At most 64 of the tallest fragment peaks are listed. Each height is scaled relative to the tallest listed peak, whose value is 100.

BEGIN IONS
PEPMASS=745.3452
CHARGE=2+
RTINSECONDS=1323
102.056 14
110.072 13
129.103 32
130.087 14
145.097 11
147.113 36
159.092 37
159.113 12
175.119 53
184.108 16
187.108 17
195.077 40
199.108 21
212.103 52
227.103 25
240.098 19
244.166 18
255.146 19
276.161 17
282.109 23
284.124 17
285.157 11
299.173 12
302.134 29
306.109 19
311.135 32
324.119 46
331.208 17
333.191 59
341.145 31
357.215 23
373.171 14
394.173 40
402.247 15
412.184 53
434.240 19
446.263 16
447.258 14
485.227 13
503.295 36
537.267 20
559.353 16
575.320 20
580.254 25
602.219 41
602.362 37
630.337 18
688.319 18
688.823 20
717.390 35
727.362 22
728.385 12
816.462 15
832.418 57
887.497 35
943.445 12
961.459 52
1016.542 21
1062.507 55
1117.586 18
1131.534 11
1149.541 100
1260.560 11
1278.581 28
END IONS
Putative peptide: NPESTEDDVTAGVR - high
Molecular formula: C59H96N18O27 | Neutral mass: 1488.676 Da | Stretches of unproven order: G12-V13
Annotated peaks: 175.119 = y1 +R | 331.208 = y3 +GV | 402.247 = y4 +A | 503.295 = y5 +T | 602.362 = y6 +V | 717.390 = y7 +D | 832.418 = y8 +D | 961.459 = y9 +E | 1062.507 = y10 +T | 1149.541 = y11 +S | 1278.581 = y12 +E | 688.319 = y13 2+ +P | 212.103 = b2 +NP | 341.145 = b3 +E | 943.445 = y9-H2O | 1131.534 = y11-H2O | 1260.560 = y12-H2O | 195.077 = b2-NH3 | 324.119 = b3-NH3 | 184.108 = a2 | 199.108 = int PE-CO | 227.103 = int PE | 102.056 = E immonium | 688.823 = y13 2+ iso1

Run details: Cleaved with trypsin. The instrument in this experiment was Q Exactive.